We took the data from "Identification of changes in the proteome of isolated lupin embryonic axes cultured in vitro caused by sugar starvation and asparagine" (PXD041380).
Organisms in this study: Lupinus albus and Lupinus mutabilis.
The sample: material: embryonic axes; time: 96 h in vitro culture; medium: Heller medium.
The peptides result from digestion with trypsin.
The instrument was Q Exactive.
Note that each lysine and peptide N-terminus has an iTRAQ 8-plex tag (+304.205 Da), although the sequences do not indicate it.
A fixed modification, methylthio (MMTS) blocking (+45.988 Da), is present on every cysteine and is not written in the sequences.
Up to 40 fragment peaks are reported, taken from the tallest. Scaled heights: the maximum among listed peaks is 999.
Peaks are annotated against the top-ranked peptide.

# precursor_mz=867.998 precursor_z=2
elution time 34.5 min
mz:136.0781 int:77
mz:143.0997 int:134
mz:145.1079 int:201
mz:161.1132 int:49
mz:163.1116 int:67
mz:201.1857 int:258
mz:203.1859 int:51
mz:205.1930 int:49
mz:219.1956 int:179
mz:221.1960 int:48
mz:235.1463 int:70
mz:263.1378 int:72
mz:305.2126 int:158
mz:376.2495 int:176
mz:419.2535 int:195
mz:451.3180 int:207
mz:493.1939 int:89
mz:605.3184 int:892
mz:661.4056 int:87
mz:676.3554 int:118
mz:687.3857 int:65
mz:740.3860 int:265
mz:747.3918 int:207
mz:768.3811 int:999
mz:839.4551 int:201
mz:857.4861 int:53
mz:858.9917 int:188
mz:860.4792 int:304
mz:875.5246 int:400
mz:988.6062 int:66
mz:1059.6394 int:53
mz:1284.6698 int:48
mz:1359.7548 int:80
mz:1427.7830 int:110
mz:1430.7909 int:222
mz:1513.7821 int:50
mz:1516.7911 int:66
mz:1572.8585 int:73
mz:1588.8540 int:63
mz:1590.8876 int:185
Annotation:
y5: 875.5246
b6: 860.4792
b5: 747.3918
y1: 451.3180
p-H2O^2+: 858.9917
b1: 376.2495
tag ion: 305.2126
b4: 676.3554
y10: 1359.7548
y6: 988.6062
y7: 1059.6394
b10: 1284.6698
Peptide candidates:
1) AGNEALPNNVK (0.99)
Theoretical neutral mass: 1733.9886 Da
Cleavages seen: 5 of 10
Neutral mass: 1733.981 Da
Order taken from the database: G2-E4, P7-V10